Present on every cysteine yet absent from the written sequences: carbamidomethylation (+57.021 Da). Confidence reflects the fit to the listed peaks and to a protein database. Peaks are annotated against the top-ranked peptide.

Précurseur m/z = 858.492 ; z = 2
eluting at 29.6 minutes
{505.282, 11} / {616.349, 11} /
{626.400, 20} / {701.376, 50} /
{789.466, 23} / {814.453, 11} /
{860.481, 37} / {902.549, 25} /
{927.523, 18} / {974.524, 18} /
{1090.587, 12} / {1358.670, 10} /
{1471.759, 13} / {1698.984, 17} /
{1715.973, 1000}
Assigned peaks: 626.400 -> y6, 789.466 -> y7, 902.549 -> y8, 927.523 -> b9, 1090.587 -> b10, 1715.973 -> p
Peptide matches:
* GLGTKEDLIYPVVVGR | weak, 60%

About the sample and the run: Material from Phytophthora nicotianae was analysed. Experimental condition: material: zoospore flagella membrane fraction; time: zoospore stage; medium: V8 liquid medium, then 2% water agar for 7 days, zoospores released in water; extract: membrane-enriched (Mem-PER), SDS-PAGE gel band in-gel tryptic digest. The peptides come from proteins digested with trypsin. The instrument was timsTOF Pro.